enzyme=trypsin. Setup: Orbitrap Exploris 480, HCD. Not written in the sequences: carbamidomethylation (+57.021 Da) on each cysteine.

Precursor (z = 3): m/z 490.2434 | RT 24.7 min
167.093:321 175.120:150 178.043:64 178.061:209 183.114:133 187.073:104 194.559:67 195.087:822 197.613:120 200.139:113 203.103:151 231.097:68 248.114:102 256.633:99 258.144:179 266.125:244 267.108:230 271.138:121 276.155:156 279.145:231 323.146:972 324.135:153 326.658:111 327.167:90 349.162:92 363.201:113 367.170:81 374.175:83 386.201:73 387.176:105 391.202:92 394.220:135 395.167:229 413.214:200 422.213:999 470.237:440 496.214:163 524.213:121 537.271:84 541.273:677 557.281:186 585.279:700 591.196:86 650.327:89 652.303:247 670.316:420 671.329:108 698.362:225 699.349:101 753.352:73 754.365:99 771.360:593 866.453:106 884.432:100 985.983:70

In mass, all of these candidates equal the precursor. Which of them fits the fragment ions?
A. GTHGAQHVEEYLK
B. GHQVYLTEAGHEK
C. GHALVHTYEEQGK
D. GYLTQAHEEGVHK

B

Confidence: 99%
Marked peaks:
422.213 → b4+
323.146 → b3+
195.087 → b2+
585.279 → b5+
541.273 → y5+
771.360 → y7+
470.237 → y4+
670.316 → y6+
167.093 → a2+
652.303 → y6-H2O+
266.125 → internal HQ
267.108 → internal HE
395.167 → internal EAGH
698.362 → b6+
413.214 → y3+
557.281 → a5+
258.144 → y2-H2O+
276.155 → y2+
203.103 → internal TE-CO
394.220 → a4+
271.138 → y5++
326.658 → y6-H2O++
884.432 → y8+
391.202 → b7-H2O++
753.352 → y7-H2O+
231.097 → internal TE